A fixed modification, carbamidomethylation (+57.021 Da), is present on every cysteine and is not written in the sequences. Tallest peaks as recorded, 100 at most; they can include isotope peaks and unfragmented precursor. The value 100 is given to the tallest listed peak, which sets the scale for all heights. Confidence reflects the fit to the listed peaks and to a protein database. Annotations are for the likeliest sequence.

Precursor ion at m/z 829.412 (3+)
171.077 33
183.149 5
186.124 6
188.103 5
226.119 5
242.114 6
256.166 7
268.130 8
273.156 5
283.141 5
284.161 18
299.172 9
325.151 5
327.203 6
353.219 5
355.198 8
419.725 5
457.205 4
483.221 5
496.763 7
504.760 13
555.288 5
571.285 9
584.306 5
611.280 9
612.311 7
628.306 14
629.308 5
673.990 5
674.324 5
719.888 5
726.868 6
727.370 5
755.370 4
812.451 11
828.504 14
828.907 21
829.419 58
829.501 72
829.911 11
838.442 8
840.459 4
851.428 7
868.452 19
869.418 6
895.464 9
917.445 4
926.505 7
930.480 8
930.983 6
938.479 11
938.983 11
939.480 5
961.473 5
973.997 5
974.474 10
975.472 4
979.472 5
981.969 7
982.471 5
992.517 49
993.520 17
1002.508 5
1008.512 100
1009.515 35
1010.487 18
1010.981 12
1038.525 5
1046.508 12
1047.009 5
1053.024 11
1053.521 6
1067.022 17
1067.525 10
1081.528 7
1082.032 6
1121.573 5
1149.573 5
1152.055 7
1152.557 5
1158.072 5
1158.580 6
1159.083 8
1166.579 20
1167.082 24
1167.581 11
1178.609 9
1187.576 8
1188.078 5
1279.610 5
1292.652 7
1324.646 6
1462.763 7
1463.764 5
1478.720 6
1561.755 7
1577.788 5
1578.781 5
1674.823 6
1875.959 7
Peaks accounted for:
571.285  y5
628.306  y6
838.442  y8
419.725  y8^2+
895.464  y9
1008.512  y10
504.760  y10^2+
1178.609  y12
1292.652  y13
1462.763  y15
1577.788  y16
1875.959  y19
938.479  y19^2+
973.997  y20^2+
1002.508  y21^2+
1166.579  y25^2+
268.130  b3
325.151  b4
483.221  b6
611.280  b8
1478.720  b17
1158.072  y25-NH3^2+
829.419  precursor^3+
242.114  int(GAP(+15.99))
284.161  int(GLP(+15.99))
299.172  int(P(+15.99)GK)
457.205  int(P(+15.99)GSAGA)
584.306  int(P(+15.99)GKDGL)
629.308  y6 M+1
938.983  y19^2+ M+1
939.480  y19^2+ M+2
1009.515  y10 M+1
1158.580  y25-NH3^2+ M+1
1159.083  y25-NH3^2+ M+2
1167.082  y25^2+ M+1
1167.581  y25^2+ M+2
1463.764  y15 M+1
1578.781  y16 M+1
Likeliest peptide: GPP(+15.99)GSAGAP(+15.99)GKDGLNGLP(+15.99)GPIGP(+15.99)P(+15.99)GP(+15.99)R
Confidence: possible
Next best: GPP(+15.99)GSAGAP(+15.99)GKDGLNGLP(+15.99)GP(+15.99)IGP(+15.99)P(+15.99)GPR [unlikely]; GPP(+15.99)GSAGAP(+15.99)GKDGLNGLP(+15.99)GP(+15.99)IGPP(+15.99)GP(+15.99)R [unlikely]; GP(+15.99)PGSAGAP(+15.99)GKDGLNGLP(+15.99)GPIGP(+15.99)P(+15.99)GP(+15.99)R [unlikely]

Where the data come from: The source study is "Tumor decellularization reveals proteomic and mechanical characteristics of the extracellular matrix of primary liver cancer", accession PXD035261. Origin (species): Homo sapiens. Enzyme used for proteolysis: trypsin. Spectra were recorded on Orbitrap Fusion Lumos using HCD fragmentation.